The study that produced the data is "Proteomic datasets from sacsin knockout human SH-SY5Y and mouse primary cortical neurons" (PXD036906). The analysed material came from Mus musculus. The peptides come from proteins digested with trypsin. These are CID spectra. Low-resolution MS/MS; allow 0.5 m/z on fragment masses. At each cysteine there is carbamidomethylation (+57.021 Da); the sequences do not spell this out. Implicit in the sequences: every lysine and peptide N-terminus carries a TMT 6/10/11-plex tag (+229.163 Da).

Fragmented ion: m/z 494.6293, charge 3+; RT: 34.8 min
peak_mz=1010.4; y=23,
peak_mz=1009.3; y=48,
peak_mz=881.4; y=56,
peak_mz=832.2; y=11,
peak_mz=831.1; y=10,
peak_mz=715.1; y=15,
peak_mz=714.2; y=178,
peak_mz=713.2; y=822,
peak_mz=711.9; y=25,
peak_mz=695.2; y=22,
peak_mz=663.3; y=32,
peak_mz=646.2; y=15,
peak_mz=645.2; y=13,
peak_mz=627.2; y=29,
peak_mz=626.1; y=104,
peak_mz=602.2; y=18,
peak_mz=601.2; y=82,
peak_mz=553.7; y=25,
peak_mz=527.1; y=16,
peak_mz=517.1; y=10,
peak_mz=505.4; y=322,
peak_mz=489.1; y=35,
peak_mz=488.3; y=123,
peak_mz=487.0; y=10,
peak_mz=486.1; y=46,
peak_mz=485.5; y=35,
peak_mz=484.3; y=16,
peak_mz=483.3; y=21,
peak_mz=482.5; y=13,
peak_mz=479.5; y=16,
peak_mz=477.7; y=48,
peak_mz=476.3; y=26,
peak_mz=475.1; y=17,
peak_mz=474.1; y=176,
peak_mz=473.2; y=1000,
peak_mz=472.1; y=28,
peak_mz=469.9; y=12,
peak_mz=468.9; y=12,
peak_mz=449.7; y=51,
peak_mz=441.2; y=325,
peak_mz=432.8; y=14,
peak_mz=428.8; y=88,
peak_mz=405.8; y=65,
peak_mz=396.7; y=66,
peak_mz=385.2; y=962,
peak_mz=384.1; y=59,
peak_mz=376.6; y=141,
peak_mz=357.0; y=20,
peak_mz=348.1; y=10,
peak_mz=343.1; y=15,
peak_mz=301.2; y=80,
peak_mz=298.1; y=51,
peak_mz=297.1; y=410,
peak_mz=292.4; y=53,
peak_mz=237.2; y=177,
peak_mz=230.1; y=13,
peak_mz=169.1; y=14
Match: APEVSPAQPK
Probability correct: 99%
Modifications: only the fixed ones; Molecular formula: C61[13C]8H114N14[15N]2O19; Theoretical neutral mass: 1480.8655 Da; Precursor error: +0.4 ppm; Cleavages seen: 6 of 9; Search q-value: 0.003; Protein match: Protein PRRC2C (Prrc2c, Q3TLH4); Location: 98-107; Taxon: Mus musculus; Precursor neutral mass: 1480.866 Da; Order taken from the database: A1-V4
Matched peaks:
237.2  y2(2+)
385.2  y5(2+)
396.7  b6-18(2+)
405.8  b6(2+)
428.8  y6(2+)
441.2  b7(2+)
473.2  y2
474.1  y2 13C
505.4  b8(2+)
553.7  b9(2+)
601.2  y3
602.2  y3 13C
626.1  b4
627.2  b4 13C
695.2  b5-18
713.2  b5
714.2  b5 13C
881.4  b7
1009.3  b8
1010.4  b8 13C